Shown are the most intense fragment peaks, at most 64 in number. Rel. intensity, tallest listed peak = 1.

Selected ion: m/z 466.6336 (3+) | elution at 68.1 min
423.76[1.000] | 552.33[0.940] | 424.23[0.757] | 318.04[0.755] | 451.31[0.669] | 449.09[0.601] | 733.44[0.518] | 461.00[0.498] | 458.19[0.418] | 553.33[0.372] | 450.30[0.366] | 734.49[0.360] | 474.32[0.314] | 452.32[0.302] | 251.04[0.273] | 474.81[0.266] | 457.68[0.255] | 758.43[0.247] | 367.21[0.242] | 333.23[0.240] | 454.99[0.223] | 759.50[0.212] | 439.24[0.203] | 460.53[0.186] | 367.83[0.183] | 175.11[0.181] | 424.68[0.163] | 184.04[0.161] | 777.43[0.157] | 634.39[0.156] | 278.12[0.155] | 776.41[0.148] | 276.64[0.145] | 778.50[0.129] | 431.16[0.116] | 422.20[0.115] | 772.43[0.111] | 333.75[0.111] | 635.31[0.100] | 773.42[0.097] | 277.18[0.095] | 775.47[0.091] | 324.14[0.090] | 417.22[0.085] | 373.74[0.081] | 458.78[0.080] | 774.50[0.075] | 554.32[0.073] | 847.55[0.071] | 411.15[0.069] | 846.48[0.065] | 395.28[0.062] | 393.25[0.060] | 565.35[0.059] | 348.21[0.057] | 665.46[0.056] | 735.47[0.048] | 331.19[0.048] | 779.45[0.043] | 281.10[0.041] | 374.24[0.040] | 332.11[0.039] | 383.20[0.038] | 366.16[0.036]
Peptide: [+304.2071]-SLEVITK[+304.2071] 90%
Modifications: a TMTpro tag on the N-terminus and a TMTpro tag on K7 | Elemental formula: C51[13C]14H114N10[15N]4O18 | Calculated mass: 1396.8787 Da | Precursor error: +0.2 ppm | Share of listed intensity explained: 37% | Protein match: Lipoyl synthase (lipA, A0A291Q653) | Species: Streptomyces formicae | Stretches of unproven order: S1-E3
Ions assigned:
423.76  b5^2
552.33  y2
451.31  y1
733.44  b4
461.00  precursor-H2O^3
553.33  y2 M+1
474.32  b6^2
367.21  b4^2
333.23  y3^2
634.39  b3
276.64  y2^2
846.48  b5
665.46  y3

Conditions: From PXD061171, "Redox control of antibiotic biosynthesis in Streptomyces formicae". Taxonomy: Streptomyces formicae. Recorded for this sample: material: whole-cell biomass; medium: SFM agar; time: 5 days growth. For digestion, trypsin was used. Precursors were fragmented using CID; instrument: Orbitrap Eclipse. Fragment m/z values are accurate only to about 0.5.